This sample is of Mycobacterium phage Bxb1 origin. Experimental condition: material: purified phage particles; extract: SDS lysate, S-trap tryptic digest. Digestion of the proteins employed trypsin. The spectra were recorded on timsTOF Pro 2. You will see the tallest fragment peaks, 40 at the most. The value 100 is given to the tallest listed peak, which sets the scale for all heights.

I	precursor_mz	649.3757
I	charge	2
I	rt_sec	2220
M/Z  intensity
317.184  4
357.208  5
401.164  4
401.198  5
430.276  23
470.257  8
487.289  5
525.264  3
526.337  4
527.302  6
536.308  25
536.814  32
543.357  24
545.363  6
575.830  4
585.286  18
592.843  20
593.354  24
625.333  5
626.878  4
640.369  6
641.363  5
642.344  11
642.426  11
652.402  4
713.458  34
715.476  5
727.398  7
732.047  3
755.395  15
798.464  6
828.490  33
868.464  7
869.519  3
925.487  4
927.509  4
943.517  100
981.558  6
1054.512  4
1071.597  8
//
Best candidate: [Acetyl]-ALKDDAVLIAAR
ID confidence: 0.99
Other candidates: none close
PTMs: acetylation on the N-terminus; Formula: C57H100N16O18; Mass error: -2.5 ppm; Intensity explained: 77%; Backbone bonds with an ion: 9 of 11; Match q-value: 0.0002; Source protein: Major tail protein (19, Q9B0A2); Residues: 2-13; Residues whose order the peaks leave open: A10-R12
Identified fragments:
943.517: y_9
713.458: y_7
828.490: y_8
536.814: y_10++ iso1
536.308: y_10++
543.357: y_5
430.276: y_4
592.843: y_11++
585.286: b_5
755.395: b_7
642.426: y_6
470.257: b_4
1071.597: y_10
727.398: a_7
868.464: b_8
527.302: y_10-H2O++
640.369: p-H2O++
981.558: b_9
401.164: internal DDAV
526.337: y_5-NH3